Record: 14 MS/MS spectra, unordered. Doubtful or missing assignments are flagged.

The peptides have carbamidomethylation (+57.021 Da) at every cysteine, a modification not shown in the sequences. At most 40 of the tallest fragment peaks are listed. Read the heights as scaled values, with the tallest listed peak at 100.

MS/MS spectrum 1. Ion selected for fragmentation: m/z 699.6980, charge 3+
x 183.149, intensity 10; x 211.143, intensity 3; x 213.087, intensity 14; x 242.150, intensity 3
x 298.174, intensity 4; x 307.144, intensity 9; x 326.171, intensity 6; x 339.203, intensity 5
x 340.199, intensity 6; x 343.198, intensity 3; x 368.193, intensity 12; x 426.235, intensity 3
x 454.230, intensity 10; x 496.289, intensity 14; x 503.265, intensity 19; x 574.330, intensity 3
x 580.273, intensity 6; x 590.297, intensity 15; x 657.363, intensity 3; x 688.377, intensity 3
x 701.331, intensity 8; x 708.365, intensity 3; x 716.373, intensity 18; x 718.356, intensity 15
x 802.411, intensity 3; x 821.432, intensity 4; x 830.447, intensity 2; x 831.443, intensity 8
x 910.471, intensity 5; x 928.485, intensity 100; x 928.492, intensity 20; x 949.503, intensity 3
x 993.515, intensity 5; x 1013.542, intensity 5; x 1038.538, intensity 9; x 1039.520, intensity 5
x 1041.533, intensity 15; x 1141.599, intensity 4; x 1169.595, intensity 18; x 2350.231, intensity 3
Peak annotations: 307.14 y(2); 590.30 y(5); 718.36 y(6); 831.44 y(7); 928.49 y(8); 503.27 b(5); 716.37 b(8); 1041.53 b(11); 1169.60 b(12); 701.33 y(6)-NH3; 1038.54 y(9)-H2O; 1039.52 y(9)-NH3; 688.38 a(8); 1013.54 a(11); 1141.60 a(12); 183.15 int. PI-CO; 211.14 int. PI; 213.09 int. PD; 242.15 int. IQ; 326.17 int. PDI; 339.20 int. IQP; 340.20 int. KPGG; 368.19 int. PGGGV; 426.24 int. PIQS; 454.23 int. PDIQ
Peptide matches:
#1 GYKPGGGVPDIQPIQSPVCK, 0.90

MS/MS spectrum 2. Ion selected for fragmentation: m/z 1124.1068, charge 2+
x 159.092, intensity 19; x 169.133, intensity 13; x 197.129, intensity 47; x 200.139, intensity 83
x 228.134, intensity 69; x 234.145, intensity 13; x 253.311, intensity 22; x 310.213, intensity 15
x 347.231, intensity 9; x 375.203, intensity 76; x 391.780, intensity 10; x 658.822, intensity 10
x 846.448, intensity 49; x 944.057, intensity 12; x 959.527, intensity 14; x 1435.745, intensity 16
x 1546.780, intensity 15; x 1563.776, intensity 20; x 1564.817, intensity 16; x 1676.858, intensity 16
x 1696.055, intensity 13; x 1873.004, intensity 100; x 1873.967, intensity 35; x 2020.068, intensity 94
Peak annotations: 234.15 y(2); 347.23 y(3); 846.45 y(8); 959.53 y(9); 1435.75 y(13); 1563.78 y(14); 1676.86 y(15); 1873.00 y(17); 2020.07 y(18); 228.13 b(2); 375.20 b(3); 1546.78 y(14)-NH3; 200.14 a(2); 169.13 int. PV-CO; 197.13 int. PV; 310.21 int. PVI
Peptide matches:
#1 NIFPVIQNTNFLGVDDLLSK, 0.90

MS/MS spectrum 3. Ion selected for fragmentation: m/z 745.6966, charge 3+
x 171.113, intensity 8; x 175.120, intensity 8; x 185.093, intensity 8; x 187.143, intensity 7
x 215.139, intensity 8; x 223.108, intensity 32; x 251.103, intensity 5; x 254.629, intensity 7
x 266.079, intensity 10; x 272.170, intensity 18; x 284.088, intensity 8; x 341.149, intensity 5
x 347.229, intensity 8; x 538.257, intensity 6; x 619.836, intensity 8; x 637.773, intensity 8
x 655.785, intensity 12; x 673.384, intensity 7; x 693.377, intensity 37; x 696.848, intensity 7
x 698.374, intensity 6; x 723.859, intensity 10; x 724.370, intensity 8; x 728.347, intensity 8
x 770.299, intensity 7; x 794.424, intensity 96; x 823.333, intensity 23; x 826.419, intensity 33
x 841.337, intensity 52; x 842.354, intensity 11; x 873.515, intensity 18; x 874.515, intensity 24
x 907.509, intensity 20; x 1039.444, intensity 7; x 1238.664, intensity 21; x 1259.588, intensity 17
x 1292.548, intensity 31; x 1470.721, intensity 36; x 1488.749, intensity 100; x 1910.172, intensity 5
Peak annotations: 347.23 y(3); 693.38 y(7); 794.42 y(8); 907.51 y(9); 770.30 b(8); 841.34 b(9); 1039.44 b(11); 823.33 b(9)-H2O; 655.79 b(14)-H2O^2
Peptide matches:
#1 TGDGHSQSAPTSTTITSSATSIK, 0.90

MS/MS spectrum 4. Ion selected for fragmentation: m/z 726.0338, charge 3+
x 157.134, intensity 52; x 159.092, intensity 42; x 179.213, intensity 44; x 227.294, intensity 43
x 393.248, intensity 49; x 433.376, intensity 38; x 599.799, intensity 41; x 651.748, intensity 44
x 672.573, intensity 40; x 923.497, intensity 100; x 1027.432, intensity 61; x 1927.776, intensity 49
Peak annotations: 393.25 y(3); 923.50 y(8); 1027.43 b(9)
Peptide matches:
#1 NPEEAELEDILNSVMVVFK, 0.60

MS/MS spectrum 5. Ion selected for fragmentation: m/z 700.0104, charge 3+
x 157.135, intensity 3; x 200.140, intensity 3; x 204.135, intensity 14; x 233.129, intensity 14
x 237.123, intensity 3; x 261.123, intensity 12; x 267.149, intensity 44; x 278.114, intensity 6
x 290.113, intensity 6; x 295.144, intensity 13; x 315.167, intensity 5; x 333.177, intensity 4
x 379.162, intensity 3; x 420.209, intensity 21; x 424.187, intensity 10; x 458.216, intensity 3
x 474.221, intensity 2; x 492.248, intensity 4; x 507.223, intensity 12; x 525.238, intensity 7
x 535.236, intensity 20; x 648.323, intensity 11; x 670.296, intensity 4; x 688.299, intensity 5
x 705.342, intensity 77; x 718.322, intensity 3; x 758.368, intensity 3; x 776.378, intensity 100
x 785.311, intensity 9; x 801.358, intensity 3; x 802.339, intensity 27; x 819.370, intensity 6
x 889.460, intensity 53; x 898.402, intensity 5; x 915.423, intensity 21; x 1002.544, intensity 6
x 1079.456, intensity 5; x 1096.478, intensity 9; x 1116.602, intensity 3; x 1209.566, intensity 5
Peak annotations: 204.14 y(2); 333.18 y(3); 420.21 y(4); 535.24 y(5); 648.32 y(6); 705.34 y(7); 776.38 y(8); 889.46 y(9); 1002.54 y(10); 295.14 b(2); 718.32 b(5); 819.37 b(6); 1096.48 b(8); 1209.57 b(9); 315.17 y(3)-H2O; 758.37 y(8)-H2O; 801.36 b(6)-H2O; 1079.46 b(8)-NH3; 267.15 a(2); 233.13 int. PY-CO; 261.12 int. PY; 278.11 int. YN; 379.16 int. TYN; 424.19 int. PYY; 492.25 int. TYNI; 525.24 int. PYYT; 688.30 int. PYYTY; 802.34 int. PYYTYN
Peptide matches:
#1 FFPYYTYNILAGLDSEGK, 0.99

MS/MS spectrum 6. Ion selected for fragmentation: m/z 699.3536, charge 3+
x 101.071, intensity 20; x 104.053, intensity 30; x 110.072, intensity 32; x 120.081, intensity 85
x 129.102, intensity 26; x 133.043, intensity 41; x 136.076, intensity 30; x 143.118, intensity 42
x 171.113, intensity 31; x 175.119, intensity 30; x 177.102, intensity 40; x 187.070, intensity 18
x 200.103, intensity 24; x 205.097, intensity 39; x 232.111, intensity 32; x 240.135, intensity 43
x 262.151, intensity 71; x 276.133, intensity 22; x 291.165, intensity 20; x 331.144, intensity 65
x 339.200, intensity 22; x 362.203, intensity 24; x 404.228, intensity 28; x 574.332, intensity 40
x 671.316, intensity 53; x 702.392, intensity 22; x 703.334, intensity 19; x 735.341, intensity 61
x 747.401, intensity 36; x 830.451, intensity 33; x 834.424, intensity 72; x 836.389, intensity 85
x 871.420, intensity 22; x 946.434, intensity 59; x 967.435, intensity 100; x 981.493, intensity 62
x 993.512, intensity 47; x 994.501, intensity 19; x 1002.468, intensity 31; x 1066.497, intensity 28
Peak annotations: 291.17 y(3); 362.20 y(4); 747.40 y(8); 834.42 y(9); 981.49 y(10); 171.11 b(2); 871.42 b(8); 1002.47 b(9); 129.10 y(1)-H2O; 143.12 a(2); 101.07 immonium Q; 104.05 immonium M; 120.08 immonium F
Peptide matches:
#1 AVNQDKTNMLFSGTNIASGK, 0.90

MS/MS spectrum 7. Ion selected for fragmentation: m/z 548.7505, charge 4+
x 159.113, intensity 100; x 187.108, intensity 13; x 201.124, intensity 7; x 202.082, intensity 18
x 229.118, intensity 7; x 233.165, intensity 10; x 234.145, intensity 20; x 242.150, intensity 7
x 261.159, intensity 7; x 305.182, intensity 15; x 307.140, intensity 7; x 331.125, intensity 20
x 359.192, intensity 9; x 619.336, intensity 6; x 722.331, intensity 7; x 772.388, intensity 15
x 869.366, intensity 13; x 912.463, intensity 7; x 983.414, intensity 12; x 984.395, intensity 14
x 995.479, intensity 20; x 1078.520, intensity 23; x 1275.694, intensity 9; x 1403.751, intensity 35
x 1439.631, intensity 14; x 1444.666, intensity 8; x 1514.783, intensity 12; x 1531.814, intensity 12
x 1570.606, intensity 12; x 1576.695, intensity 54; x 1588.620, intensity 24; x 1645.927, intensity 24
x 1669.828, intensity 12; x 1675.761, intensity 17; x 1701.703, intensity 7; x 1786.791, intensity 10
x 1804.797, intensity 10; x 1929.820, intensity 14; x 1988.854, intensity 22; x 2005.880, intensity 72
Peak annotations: 234.15 y(2); 305.18 y(3); 619.34 y(6); 995.48 y(10); 1439.63 y(13); 1576.70 y(14); 1675.76 y(15); 1804.80 y(16); 2005.88 y(18); 187.11 b(2); 201.12 y(4)-NH3^2; 1786.79 y(16)-H2O; 1988.85 y(18)-NH3; 159.11 a(2); 202.08 int. SN; 229.12 int. EV; 331.13 int. SNE
Peptide matches:
#1 SVSNEVHCFHGGDFSNIASK, 0.90

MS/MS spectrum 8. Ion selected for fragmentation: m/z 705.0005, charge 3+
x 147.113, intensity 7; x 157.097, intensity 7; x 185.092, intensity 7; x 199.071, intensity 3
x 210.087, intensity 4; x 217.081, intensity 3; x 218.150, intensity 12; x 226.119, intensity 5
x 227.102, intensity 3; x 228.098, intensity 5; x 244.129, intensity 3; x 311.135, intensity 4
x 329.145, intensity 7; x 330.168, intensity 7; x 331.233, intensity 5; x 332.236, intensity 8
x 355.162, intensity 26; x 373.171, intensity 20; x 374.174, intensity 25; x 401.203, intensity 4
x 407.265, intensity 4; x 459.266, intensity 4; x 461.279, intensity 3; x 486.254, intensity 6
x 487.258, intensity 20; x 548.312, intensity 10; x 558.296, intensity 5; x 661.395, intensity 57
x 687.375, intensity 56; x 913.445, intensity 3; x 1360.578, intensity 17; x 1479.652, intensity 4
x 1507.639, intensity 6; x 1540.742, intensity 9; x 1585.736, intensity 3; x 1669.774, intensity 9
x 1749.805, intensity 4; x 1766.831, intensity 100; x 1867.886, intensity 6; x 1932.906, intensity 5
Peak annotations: 147.11 y(1); 407.27 y(3); 1540.74 y(13); 1669.77 y(14); 1766.83 y(15); 1867.89 y(16); 1749.81 y(15)-NH3; 228.10 b(3)-H2O; 329.15 b(4)-H2O
Peptide matches:
#1 GSTTPEEYNGGRDINDFIK, 0.90

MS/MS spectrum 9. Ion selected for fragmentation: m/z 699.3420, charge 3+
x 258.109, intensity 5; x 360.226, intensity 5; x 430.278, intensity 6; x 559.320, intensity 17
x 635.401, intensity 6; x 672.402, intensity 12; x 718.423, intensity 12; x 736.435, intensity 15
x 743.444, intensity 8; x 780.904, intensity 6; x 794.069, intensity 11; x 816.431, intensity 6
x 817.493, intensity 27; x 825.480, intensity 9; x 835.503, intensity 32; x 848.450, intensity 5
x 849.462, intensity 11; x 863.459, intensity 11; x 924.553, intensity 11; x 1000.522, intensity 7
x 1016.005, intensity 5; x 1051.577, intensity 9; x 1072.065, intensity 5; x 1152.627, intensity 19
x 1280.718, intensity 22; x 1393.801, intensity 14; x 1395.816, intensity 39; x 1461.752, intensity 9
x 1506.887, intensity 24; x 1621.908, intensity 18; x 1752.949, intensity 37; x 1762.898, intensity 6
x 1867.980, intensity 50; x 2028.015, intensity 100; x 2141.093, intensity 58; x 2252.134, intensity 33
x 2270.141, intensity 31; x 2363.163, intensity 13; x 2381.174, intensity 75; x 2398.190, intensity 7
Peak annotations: 430.28 y(4); 559.32 y(5); 672.40 y(6); 743.44 y(7)
Peptide matches:
#1 GYGFVHFETEDAALEAIAR, 0.60

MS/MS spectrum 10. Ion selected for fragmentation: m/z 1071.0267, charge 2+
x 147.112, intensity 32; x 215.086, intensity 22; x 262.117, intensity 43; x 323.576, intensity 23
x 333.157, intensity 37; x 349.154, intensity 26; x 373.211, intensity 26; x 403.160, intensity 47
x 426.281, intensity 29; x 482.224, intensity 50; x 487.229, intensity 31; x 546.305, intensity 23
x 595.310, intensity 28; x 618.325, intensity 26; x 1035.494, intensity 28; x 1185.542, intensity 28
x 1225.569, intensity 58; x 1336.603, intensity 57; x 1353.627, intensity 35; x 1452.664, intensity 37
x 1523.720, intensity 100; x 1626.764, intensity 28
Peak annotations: 147.11 y(1); 482.22 y(4); 595.31 y(5); 1225.57 y(11); 1353.63 y(12); 1452.66 y(13); 1523.72 y(14); 262.12 b(2); 333.16 b(3); 618.33 b(6); 1336.60 y(12)-NH3; 487.23 b(5)-H2O
Peptide matches:
#1 FNAATIAVQGSGWGWLGYDK, 0.90

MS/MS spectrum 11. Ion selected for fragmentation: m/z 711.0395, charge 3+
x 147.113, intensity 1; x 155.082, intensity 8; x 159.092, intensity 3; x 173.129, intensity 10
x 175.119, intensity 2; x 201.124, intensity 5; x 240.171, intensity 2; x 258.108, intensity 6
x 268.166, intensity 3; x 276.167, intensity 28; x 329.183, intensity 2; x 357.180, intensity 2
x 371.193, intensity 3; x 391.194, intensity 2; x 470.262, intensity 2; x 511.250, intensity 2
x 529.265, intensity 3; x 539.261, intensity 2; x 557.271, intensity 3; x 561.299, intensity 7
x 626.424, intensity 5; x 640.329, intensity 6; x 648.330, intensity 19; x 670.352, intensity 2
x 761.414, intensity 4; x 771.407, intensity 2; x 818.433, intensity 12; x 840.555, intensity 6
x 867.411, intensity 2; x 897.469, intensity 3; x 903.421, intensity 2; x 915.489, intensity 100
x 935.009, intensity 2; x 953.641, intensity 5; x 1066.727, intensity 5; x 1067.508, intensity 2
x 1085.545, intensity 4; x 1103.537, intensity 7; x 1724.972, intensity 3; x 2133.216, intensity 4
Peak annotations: 175.12 y(1); 276.17 y(2); 391.19 y(3); 561.30 y(5); 648.33 y(6); 761.41 y(7); 818.43 y(8); 915.49 y(9); 201.12 b(2); 1103.54 b(10); 371.19 b(4)-H2O; 557.27 b(5)-H2O; 670.35 b(6)-H2O; 771.41 b(7)-H2O; 173.13 a(2); 155.08 int. PG; 258.11 int. EQ; 268.17 int. GIP; 159.09 immonium W
Peptide matches:
#1 SLSTWLTEQGIPGISGIDTR, 0.99

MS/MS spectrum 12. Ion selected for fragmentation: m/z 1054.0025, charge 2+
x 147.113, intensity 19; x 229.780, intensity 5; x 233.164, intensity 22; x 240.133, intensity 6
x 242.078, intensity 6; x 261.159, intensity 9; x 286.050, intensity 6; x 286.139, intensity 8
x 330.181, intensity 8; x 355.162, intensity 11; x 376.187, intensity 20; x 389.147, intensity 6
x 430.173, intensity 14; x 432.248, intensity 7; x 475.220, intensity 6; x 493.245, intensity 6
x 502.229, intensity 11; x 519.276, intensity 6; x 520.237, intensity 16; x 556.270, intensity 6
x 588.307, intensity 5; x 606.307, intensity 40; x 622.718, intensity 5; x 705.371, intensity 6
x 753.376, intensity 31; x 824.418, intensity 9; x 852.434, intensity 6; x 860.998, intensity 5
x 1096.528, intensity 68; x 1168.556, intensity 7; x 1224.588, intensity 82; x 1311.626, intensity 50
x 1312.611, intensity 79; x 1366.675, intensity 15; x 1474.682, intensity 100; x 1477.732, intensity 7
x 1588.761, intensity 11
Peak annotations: 147.11 y(1); 432.25 y(4); 519.28 y(5); 606.31 y(6); 753.38 y(7); 824.42 y(8); 1096.53 y(11); 1224.59 y(13); 1311.63 y(14); 1474.68 y(15); 261.16 b(2); 376.19 b(3); 520.24 b(5); 588.31 y(6)-H2O; 502.23 b(5)-H2O; 233.16 a(2); 286.14 int. LDG
Peptide matches:
#1 FLDGSLYSGAGSQAFSSDAVK, 0.99

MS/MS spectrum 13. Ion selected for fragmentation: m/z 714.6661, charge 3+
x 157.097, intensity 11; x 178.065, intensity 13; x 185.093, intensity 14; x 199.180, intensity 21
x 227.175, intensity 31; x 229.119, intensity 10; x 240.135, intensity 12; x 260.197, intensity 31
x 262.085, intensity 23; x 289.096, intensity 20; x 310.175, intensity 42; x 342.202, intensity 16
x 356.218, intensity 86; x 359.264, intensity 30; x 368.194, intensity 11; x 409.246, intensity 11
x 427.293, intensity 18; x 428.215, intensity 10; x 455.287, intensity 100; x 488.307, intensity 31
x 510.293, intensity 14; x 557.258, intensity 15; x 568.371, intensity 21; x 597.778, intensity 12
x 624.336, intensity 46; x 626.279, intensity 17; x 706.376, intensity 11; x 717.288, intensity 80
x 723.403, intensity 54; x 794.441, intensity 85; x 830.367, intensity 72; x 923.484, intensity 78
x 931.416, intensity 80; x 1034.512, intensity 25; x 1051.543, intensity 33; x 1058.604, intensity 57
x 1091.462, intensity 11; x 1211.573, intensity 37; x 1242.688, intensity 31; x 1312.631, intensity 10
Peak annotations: 310.18 y(2); 409.25 y(3); 510.29 y(4); 624.34 y(5); 723.40 y(6); 794.44 y(7); 923.48 y(8); 1051.54 y(9); 1211.57 y(10); 1312.63 y(11); 185.09 b(2); 157.10 b(3)^2; 428.22 b(4); 557.26 b(5); 717.29 b(6); 830.37 b(7); 931.42 b(8); 1091.46 b(9); 706.38 y(6)-NH3; 1034.51 y(9)-NH3; 597.78 y(10)-NH3^2; 262.09 int. TC; 289.10 int. CQ
Peptide matches:
#1 SPKDECITCQEAVNTVYK, 0.99

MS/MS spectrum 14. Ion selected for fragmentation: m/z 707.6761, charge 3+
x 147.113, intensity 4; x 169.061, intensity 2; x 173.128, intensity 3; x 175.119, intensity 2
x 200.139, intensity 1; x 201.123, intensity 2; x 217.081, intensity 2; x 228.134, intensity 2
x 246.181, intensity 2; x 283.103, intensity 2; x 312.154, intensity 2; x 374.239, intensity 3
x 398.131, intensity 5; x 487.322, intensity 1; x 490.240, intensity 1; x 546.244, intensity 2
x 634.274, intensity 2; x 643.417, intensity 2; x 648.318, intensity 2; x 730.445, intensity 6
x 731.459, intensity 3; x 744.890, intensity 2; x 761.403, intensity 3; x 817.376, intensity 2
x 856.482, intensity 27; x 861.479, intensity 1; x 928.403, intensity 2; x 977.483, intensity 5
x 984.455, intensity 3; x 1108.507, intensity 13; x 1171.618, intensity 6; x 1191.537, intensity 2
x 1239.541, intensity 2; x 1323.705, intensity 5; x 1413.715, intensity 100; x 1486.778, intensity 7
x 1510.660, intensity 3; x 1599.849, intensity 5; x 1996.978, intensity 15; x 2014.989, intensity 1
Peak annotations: 147.11 y(1); 246.18 y(2); 648.32 y(6); 761.40 y(7); 977.48 y(9); 228.13 b(3); 200.14 a(3)
Peptide matches:
#1 GGINLQTTCAQSELDTDAVK, 0.90

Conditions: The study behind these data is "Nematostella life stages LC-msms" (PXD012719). Species sampled: Nematostella vectensis. Proteolytic enzyme: trypsin. MS instrument: Q Exactive. Peaks come from MaxQuant's processed lists, in which most multiply charged fragments are given as 1+.